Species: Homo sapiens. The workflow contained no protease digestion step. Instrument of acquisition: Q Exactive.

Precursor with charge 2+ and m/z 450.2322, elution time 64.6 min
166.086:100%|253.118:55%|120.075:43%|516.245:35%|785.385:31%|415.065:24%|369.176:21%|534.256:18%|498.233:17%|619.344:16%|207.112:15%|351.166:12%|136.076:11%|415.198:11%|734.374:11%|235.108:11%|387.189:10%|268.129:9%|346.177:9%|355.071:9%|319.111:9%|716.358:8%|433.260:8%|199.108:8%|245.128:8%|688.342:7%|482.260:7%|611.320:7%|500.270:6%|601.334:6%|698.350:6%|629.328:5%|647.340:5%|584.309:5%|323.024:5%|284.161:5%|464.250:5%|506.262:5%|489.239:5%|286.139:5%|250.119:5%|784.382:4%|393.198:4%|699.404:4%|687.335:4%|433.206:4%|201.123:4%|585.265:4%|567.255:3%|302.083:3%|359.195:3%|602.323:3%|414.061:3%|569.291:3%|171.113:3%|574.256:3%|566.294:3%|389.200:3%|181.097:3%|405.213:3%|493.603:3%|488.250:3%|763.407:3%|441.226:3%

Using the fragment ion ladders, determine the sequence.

The precursor has m/z 450.2322 and charge 2+, which gives a neutral mass of 898.450 Da.

b ladder from the N-terminus, baseline proton = 1.007:
b2 245.128: +244.121 = a gap (could be F + P, or L/I + M, in either order)
b3 346.177: +101.049 = T
b4 433.206: +87.029 = S
b5 534.256: +101.050 = T
b6 647.340: +113.084 = L/I
b7 734.374: +87.034 = S
From the end of the b ladder to the whole peptide (MH+, less water): 147.07 = F

From these steps alone: [244.121 Da]TSTLSF. Read L as L or I.

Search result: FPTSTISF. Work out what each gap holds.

- FP: calculated 244.121, observed 244.121
Calculated mass 898.444 Da; observed 898.450 Da.

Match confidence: 98%
Explained peaks: 166.086 (y1) | 171.113 (internal-PT-CO) | 181.097 (internal-PT-H2O) | 199.108 (internal-PT) | 201.123 (internal-IS) | 235.108 (y2-H2O) | 245.128 (b2) | 253.118 (y2) | 268.129 (internal-PTS-H2O) | 286.139 (internal-PTS) | 346.177 (b3) | 387.189 (internal-PTST) | 389.200 (internal-STIS) | 405.213 (a4) | 415.198 (b4-H2O) | 433.206 (b4) | 441.226 (prec-H2O 2+) | 500.270 (internal-PTSTI) | 506.262 (a5) | 516.245 (b5-H2O) | 534.256 (b5) | 619.344 (a6) | 629.328 (b6-H2O) | 647.340 (b6) | 716.358 (b7-H2O) | 734.374 (b7)